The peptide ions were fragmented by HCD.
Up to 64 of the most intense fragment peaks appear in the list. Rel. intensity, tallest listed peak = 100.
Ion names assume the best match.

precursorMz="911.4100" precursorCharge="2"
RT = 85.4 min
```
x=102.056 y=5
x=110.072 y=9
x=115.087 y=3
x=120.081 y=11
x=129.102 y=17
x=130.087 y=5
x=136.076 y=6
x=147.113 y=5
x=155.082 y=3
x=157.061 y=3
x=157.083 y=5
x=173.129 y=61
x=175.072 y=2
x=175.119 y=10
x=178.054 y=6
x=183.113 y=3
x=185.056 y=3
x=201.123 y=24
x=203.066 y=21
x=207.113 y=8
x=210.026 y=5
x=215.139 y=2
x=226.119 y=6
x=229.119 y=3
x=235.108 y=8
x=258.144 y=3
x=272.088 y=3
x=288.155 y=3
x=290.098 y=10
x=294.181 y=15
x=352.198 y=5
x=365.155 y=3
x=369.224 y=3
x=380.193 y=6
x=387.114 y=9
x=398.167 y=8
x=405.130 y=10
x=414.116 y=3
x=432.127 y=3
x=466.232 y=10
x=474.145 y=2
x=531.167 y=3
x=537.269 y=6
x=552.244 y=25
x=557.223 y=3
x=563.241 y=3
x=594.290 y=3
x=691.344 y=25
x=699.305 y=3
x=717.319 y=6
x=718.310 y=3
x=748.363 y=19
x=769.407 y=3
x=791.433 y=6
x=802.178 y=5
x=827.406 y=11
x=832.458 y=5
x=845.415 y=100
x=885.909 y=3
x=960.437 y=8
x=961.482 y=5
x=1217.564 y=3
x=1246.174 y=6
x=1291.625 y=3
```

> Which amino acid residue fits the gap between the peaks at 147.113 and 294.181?
The spacing comes out at 147.068. That corresponds to phenylalanine (F), residue mass 147.068.

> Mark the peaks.
imm(F) = 120.081; y1-H2O+ = 129.102; y1-NH3+ = 130.087; y1+ = 147.113; internal PG = 155.082; a2+ = 173.129; internal SD-CO = 175.072; b2-H2O+ = 183.113; internal SD-H2O = 185.056; b2+ = 201.123; internal SD = 203.066; internal PGA = 226.119; internal LD = 229.119; internal SGL = 258.144; internal SDS-H2O = 272.088; b3+ = 288.155; internal SDS = 290.098; y2+ = 294.181; internal PGPGA = 380.193; internal PGAGD = 398.167; y4+ = 466.232; y5+ = 537.269; y6+ = 594.290; y7+ = 691.344; y8+ = 748.363; y9-H2O+ = 827.406; y9+ = 845.415; y10+ = 960.437; y13+ = 1217.564

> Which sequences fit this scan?
SISDSDSGLDPGPGAGDFK
Confidence: very high, 99%

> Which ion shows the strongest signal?
mz=845.415; ion=y9+; description=the last 9 residues (PGPGAGDFK), charge 1+

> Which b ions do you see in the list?
b2 and b3.

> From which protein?
Rho GTPase-activating protein 45 (ARHGAP45, Q92619), residues 623 to 641.

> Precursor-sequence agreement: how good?
The m/z should be 911.4105 in theory, so the error is -0.6 ppm.